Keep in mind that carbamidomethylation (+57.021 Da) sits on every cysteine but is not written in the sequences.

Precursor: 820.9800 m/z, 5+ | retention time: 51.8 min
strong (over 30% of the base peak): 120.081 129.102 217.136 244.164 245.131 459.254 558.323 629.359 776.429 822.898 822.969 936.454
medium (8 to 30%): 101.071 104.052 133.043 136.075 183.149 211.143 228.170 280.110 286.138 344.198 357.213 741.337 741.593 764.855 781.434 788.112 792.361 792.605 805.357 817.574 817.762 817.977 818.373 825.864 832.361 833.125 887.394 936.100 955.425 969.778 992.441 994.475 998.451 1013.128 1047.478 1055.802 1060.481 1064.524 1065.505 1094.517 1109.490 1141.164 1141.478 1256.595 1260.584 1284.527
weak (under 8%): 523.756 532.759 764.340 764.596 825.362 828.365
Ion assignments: y2 (244.16), y4 (459.25), y5 (558.32), y6 (629.36), y7 (776.43), y8 (936.45), y9 (1064.52), y9^2+ (532.76), b2 (245.13), b3 (344.20), b19^2+ (1060.48), b26^3+ (1013.13), b27^3+ (1055.80), y1-H2O (129.10), y9-NH3 (1047.48), y9-H2O^2+ (523.76), a2 (217.14), precursor-NH3^5+ (817.57), int. PL-CO (183.15), int. PL (211.14), int. VK (228.17), Q immonium (101.07), M immonium (104.05), F immonium (120.08), C(cam) immonium (133.04), Y immonium (136.08)
ID: MLVKPLPDSEEEGHDNQEAHQKYETMQCFAVSQPK
Estimated probability: 0.90
Also possible: none close
Modified residues: only the fixed ones | Monoisotopic mass: 4099.8714 Da | Matched intensity: 64% | Bonds covered: 10 of 34 | From protein: Nuclear receptor coactivator 2 (NCOA2, Q15596) | Species: Homo sapiens | Order not shown by the fragments: M1-L2, K4-A19, H20-M26, S32-Q33, P34-K35

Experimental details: The material is from Homo sapiens. Recorded for this sample: extract: whole proteome; method: triplex SILAC (light/medium/heavy), basic reversed-phase fractionation, Q Exactive; silac mix: light lenalidomide 1 uM, medium lenalidomide 10 uM, heavy DMSO; fraction: 06. The proteins were cleaved with trypsin. The peptide ions were fragmented by HCD.